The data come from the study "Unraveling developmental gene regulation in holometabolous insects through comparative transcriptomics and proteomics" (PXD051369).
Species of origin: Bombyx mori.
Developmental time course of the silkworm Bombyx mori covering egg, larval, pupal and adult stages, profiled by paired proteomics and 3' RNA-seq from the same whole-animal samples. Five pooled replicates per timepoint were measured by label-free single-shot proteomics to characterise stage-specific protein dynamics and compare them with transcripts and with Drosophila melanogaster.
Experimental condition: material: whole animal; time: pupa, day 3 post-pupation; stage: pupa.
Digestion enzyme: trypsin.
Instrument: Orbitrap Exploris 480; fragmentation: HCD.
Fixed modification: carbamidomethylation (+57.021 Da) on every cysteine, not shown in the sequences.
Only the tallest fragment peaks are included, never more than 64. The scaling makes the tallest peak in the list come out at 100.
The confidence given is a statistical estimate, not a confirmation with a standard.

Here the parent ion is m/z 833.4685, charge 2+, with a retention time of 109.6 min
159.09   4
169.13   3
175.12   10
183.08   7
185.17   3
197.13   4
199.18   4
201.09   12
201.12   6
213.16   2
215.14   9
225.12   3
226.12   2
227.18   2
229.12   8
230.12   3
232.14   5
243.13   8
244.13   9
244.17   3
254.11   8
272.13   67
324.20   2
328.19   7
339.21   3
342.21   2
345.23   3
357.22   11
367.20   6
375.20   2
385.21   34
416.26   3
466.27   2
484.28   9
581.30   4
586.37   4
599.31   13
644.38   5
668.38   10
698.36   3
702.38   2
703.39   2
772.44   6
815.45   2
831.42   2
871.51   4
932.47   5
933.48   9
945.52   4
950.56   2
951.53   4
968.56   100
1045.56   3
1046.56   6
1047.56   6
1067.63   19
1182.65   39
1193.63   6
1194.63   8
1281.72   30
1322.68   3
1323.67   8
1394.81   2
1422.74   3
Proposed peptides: {"[+42.0106]-TGAIVDVPVGEQILGR": "80%"}
Fragment ions:
968.56 y9+
272.13 b3+
1182.65 y11+
385.21 b4+
1281.72 y12+
1067.63 y10+
599.31 b6+
201.09 b2+
357.22 a4+
175.12 y1+
484.28 b5+
244.13 a3+
254.11 b3-H2O+
183.08 b2-H2O+
328.19 internal IVD
772.44 y7+
367.20 b4-H2O+
232.14 y2+
586.37 y5+
199.18 internal IL-CO
581.30 b6-H2O+
871.51 y8+
197.13 internal VP
951.53 y9-NH3+
185.17 internal IV-CO
169.13 internal VP-CO
345.23 y3+
466.27 b5-H2O+
227.18 internal IL
1394.81 y13+
213.16 internal IV